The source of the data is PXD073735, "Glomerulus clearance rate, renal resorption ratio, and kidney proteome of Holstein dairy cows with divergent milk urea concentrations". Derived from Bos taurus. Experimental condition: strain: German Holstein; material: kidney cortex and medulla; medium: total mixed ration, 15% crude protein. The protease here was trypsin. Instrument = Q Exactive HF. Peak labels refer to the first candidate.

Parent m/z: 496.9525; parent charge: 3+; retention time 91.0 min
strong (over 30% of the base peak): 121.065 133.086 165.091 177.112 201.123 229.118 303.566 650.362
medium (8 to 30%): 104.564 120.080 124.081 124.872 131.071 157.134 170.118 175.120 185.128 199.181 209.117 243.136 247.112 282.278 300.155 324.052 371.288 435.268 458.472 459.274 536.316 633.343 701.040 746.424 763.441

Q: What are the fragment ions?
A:
- 175.120: y(1) +R
- 435.268: y(3) +LF
- 536.316: y(4) +T
- 650.362: y(5) +N
- 763.441: y(6) +L
- 229.118: b(2) +DL
- 300.155: b(3) +A
- 633.343: y(5)-NH3
- 746.424: y(6)-NH3
- 201.123: a(2)
- 120.080: Imm-F

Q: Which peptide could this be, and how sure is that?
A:
1. DLAALELLNTLFR (0.99)

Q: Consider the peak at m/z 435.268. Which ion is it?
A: The ion y(3) gives the peak at m/z 435.268; it corresponds to the last 3 residues (LFR), charge 1+.

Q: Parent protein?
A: MYB binding protein 1a (MYBBP1A, E1BKX3), residues 1095 to 1107.

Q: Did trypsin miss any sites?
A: Zero missed sites.

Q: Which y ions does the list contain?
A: y1, y3, y4, y5 and y6.